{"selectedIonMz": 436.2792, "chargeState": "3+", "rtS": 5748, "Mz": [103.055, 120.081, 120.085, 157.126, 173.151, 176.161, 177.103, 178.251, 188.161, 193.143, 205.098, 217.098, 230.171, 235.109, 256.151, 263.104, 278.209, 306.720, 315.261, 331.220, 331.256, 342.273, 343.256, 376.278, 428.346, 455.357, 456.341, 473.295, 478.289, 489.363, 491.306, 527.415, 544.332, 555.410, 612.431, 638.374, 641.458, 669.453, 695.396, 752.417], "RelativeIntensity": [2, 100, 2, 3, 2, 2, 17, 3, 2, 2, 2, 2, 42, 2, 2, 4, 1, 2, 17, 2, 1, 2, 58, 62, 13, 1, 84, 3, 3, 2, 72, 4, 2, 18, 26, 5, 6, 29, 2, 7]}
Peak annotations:
- 376.28: y1+ +K(+229.16)
- 491.31: y2+ +D
- 638.37: y3+ +F
- 695.40: y4+ +G
- 752.42: y5+ +G
- 343.26: b1+ +(+229.16)-L
- 456.34: b2+ +I
- 555.41: b3+ +V
- 612.43: b4+ +G
- 669.45: b5+ +G
- 473.30: y2-H2O+
- 315.26: a1+
- 428.35: a2+
- 527.42: a3+
- 641.46: a5+
- 177.10: int. GF-CO
- 205.10: int. GF
- 235.11: int. FD-CO
- 263.10: int. FD
- 120.08: immonium F
- 230.17: cleaved tag
Proposed peptide: (+229.16)-LIVGGFDK(+229.16)
Probability correct: 99%
PTMs: a TMT 6/10/11-plex tag on the N-terminus and a TMT 6/10/11-plex tag on K8; Elemental formula: C56[13C]8H105N11[15N]2O15; Monoisotopic mass: 1305.8062 Da; Error: +7.3 ppm; Bonds covered: 7 of 7; From protein: Lysine--tRNA ligase (lysS, B8FZE8); Position in protein: 229-236; Stretches of unproven order: none

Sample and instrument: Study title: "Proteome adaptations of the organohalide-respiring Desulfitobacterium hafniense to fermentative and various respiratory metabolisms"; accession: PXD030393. organism=Desulfitobacterium hafniense DCB-2. Sample details: strain: DCB-2; material: cells; extract: OFF-Gel peptide fraction; fraction: 07. The digestion used trypsin. Instrument = Orbitrap Fusion Lumos; fragmentation = HCD.